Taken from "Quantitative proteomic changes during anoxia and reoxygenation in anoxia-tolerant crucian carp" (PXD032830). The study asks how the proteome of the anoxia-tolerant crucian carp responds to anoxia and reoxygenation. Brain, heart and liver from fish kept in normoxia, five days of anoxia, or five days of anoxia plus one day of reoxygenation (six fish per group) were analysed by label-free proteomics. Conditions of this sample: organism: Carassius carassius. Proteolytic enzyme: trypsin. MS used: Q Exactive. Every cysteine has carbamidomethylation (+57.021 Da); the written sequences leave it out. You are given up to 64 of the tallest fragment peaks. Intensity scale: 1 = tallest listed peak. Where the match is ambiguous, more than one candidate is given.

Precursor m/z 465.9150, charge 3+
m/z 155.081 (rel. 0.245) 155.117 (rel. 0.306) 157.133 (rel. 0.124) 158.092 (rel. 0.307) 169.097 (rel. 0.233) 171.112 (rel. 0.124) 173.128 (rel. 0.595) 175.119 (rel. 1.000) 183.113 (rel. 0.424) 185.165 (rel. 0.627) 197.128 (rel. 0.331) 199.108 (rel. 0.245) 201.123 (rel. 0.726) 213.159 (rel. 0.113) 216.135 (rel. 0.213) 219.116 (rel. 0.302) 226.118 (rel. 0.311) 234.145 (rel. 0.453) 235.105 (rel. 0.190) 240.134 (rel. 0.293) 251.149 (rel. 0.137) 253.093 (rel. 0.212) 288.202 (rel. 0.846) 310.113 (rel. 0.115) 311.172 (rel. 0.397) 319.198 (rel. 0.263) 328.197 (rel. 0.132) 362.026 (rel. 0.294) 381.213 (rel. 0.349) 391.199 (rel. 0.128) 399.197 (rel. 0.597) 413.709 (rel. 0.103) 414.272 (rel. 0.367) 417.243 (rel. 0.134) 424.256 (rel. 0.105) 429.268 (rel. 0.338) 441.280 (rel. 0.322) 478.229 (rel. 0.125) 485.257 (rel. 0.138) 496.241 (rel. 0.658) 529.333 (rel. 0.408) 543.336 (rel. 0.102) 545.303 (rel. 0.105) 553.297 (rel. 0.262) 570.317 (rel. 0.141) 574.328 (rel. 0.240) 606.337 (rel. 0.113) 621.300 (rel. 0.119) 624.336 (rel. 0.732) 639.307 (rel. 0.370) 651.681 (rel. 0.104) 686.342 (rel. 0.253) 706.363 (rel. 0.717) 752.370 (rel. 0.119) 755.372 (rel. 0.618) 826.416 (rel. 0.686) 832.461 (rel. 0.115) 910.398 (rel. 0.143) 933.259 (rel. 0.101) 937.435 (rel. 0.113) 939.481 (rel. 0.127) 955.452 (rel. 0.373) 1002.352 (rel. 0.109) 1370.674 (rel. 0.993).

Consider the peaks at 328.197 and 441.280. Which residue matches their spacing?
A difference of 113.083 is observed; it matches leucine or isoleucine (L/I), residue mass 113.084.

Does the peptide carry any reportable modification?
No.

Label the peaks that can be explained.
y2 234.15, y3 381.21, y4 496.24, y5 624.34, y6 755.37, y7 826.42, y7²⁺ 413.71, y8 955.45, y8²⁺ 478.23, b4 328.20, b5 441.28, b6 570.32, y2-H2O 216.14, y8-H2O 937.44, b2-NH3 169.10, b3-NH3 240.13, b4-NH3 311.17, b5-NH3 424.26, b6-NH3 553.30, internal KDF 391.20

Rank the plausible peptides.
KGAALEAMKDFSK (confident)